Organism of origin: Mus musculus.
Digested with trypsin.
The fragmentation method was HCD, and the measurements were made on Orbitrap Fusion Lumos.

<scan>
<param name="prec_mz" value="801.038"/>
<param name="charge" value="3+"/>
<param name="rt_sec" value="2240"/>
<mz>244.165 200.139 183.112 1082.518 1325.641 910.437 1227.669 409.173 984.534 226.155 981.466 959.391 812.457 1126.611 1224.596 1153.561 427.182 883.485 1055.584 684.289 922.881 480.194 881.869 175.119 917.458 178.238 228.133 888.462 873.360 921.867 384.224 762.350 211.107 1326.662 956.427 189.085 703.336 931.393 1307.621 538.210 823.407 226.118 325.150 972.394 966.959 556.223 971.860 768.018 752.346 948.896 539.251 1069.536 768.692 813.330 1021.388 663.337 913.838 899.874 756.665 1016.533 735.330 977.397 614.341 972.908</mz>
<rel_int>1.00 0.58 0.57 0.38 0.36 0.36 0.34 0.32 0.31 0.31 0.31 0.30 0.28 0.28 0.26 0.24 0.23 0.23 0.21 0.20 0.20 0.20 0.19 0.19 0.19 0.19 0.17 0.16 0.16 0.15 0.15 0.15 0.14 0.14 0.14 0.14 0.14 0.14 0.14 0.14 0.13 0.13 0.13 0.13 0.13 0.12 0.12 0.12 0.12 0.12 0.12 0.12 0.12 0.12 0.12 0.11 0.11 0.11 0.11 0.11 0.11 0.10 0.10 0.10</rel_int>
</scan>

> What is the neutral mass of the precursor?
That works out to 2400.092 Da: (m/z − 1.00728) × 3.

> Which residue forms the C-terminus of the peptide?
K (lysine).

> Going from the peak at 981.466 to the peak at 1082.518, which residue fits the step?
Spacing 101.052 -> threonine (T), residue mass 101.048.

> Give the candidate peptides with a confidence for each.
{"QVDTEEAGM[Oxidation]VTAATASNVKAS[Phospho]PK": "near certain"}

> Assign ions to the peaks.
244.17 = y2 | 823.41 = y7 | 910.44 = y8 | 981.47 = y9 | 1082.52 = y10 | 1153.56 = y11 | 1224.60 = y12 | 1325.64 = y13 | 228.13 = b2 | 977.40 = b9 | 226.16 = y2-H2O | 384.22 = y4-H3PO4 | 812.46 = y8-H3PO4 | 883.49 = y9-H3PO4 | 984.53 = y10-H3PO4 | 1055.58 = y11-H3PO4 | 1126.61 = y12-H3PO4 | 1227.67 = y13-H3PO4 | 1307.62 = y13-H2O | 614.34 = y13-H3PO4^2 | 211.11 = b2-NH3 | 325.15 = b3-H2O | 427.18 = b4-NH3 | 556.22 = b5-NH3 | 684.29 = b6-H2O | 813.33 = b8-NH3 | 200.14 = a2

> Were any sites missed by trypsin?
After K19; 1 in total.

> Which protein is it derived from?
PC4 and SFRS1-interacting protein (Psip1, Q99JF8), residues 156 to 178.